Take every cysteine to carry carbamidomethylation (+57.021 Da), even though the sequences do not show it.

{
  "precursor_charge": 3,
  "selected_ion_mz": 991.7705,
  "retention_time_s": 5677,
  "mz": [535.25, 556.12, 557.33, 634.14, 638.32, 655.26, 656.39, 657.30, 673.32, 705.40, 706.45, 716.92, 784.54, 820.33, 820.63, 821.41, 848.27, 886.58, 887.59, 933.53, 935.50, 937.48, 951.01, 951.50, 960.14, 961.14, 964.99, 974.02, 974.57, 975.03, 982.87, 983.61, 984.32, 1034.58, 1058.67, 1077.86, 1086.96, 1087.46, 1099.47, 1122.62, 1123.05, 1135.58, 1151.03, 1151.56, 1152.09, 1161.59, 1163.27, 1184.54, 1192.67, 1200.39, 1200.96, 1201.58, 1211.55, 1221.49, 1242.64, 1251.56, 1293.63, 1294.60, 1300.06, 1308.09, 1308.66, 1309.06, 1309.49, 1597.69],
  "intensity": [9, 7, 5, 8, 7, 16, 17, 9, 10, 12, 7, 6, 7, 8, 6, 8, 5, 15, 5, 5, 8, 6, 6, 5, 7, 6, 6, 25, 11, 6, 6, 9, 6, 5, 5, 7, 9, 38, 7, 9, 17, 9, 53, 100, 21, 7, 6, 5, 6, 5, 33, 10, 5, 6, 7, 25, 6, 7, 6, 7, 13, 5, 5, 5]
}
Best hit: GSDVNTVGAGDQTPLHMACELDAVECAR
Estimated confidence: 99%
Modifications: only the fixed ones
Formula: C119H193N37O46S3
Calculated mass: 2972.3063 Da
Error: -5.6 ppm
Intensity explained: 40%
Protein: Ankyrin repeat protein (AB1Y20_008051, A0AB34IVI6)
Residues: 25-52
Organism: Prymnesium parvum
Order taken from the database: G1-V4, D11-T13, P14-M17, A18-E20, A23-V24, E25-R28
Assignments: y4 at 535.25, b7-H2O at 655.26, b7-NH3 at 656.39, b7-NH3 iso1 at 657.30, b7 at 673.32, y6 at 705.40, y6 iso1 at 706.45, y7 at 820.33, y15^2 at 886.58, y8 at 933.53, y18^2 at 1058.67, y19^2 at 1087.46, y20^2 at 1122.62, y21^2 at 1151.03, b13-H2O at 1184.54, y22^2 at 1200.96, y23^2 at 1251.56, y11 at 1293.63, y24^2 at 1308.09

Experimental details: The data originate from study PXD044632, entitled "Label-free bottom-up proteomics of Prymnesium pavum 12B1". Material from Prymnesium parvum was analysed. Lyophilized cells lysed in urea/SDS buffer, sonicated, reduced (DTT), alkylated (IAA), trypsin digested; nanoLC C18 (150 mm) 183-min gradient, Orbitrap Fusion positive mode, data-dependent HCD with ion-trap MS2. Conditions of this sample: strain: 12B1; material: lyophilized cell pellet; extract: tryptic peptides (urea/SDS lysate). Proteins were digested with trypsin. Instrument and fragmentation method: Orbitrap Fusion, CID. Fragment tolerance: 0.5 m/z.